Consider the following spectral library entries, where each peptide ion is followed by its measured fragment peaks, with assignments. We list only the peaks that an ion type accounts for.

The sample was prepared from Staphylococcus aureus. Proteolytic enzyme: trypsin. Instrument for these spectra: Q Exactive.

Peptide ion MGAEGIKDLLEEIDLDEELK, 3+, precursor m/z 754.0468
{129.102, 11} = y1-H2O+
{130.086, 4} = y1-NH3+
{147.113, 7} = y1+
{189.069, 10} = b2+
{199.180, 8} = LL-CO internal
{201.123, 7} = DL-CO internal
{227.175, 5} = LL internal
{229.118, 9} = DL internal
{242.185, 5} = y2-H2O+
{258.108, 5} = GAE internal
{260.106, 19} = b3+
{260.196, 15} = y2+
{344.144, 5} = DLD internal
{357.213, 5} = IKD internal
{358.160, 4} = EID internal
{371.229, 5} = y3-H2O+
{372.175, 8} = LEE internal
{374.118, 8} = DEE internal
{389.149, 7} = b4+
{389.239, 10} = y3+
{470.294, 8} = IKDL internal
{487.202, 9} = EEID internal
{518.281, 13} = y4+
{531.257, 12} = a6+
{559.253, 15} = b6+
{633.308, 31} = y5+
{728.381, 12} = y6-H2O+
{746.391, 34} = y6+
{757.872, 5} = b14++
{802.377, 11} = b8+
{851.442, 7} = y14++
{861.418, 100} = y7+
{915.455, 32} = b9+
{974.502, 47} = y8+
{1028.542, 22} = b10+
{1103.542, 26} = y9+
{1157.586, 13} = b11+
{1232.583, 25} = y10+
{1286.627, 26} = b12+
{1345.667, 7} = y11+
{1573.794, 7} = y13+
{1871.990, 12} = y16+
{2129.087, 8} = y19+
{2130.089, 21} = y19+ 13C
Posterior probability: 0.99

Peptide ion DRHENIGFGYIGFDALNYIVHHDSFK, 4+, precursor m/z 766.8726
{120.081, 18} = F immonium
{136.075, 24} = Y immonium
{147.112, 4} = y1+
{205.097, 4} = b3++
{262.117, 5} = GFG internal
{272.134, 6} = b2+
{275.125, 5} = HH internal
{294.181, 9} = y2+
{320.123, 10} = GFD internal
{381.214, 8} = y3+
{383.184, 14} = b6++
{496.239, 9} = y4+
{633.297, 12} = y5+
{651.815, 12} = b11++
{652.279, 47} = b5+
{770.354, 27} = y6+
{822.383, 76} = b7+
{869.425, 29} = y7+
{941.457, 24} = a8+
{969.453, 33} = b8+
{982.512, 17} = y8+
{998.472, 8} = a9+
{1026.474, 100} = b9+
{1145.570, 17} = y9+
{1161.542, 44} = a10+
{1189.538, 37} = b10+
{1259.615, 15} = y10+
{1372.705, 8} = y11+
{1558.758, 21} = y13+
{1745.833, 9} = y15-NH3+
{1762.852, 79} = y15+
{1858.920, 11} = y16-NH3+
{1875.937, 23} = y16+
{2096.021, 17} = y18+
Posterior probability: 0.99

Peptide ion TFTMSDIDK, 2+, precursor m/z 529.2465
{120.081, 15} = F immonium
{129.102, 3} = y1-H2O+
{130.086, 2} = y1-NH3+
{147.112, 5} = y1+
{201.123, 1} = DI-CO internal
{205.100, 4} = TM-CO internal
{215.085, 1} = TM-H2O internal
{221.128, 86} = a2+
{229.118, 1} = DI internal
{231.112, 1} = b2-H2O+
{233.095, 5} = TM internal
{244.128, 2} = y2-H2O+
{249.123, 16} = b2+
{262.139, 14} = y2+
{320.125, 1} = TMS internal
{332.159, 3} = b3-H2O+
{334.106, 2} = MSD internal
{350.170, 4} = b3+
{375.223, 15} = y3+
{396.183, 3} = y7-H2O++
{431.176, 4} = SDID internal
{435.154, 11} = TMSD internal
{490.250, 7} = y4+
{559.272, 1} = y5-H2O+
{577.281, 27} = y5+
{690.312, 1} = y6-H2O+
{708.321, 24} = y6+
{791.359, 6} = y7-H2O+
{809.369, 100} = y7+
{938.427, 9} = y8-H2O+
{956.437, 4} = y8+
Posterior probability: 0.99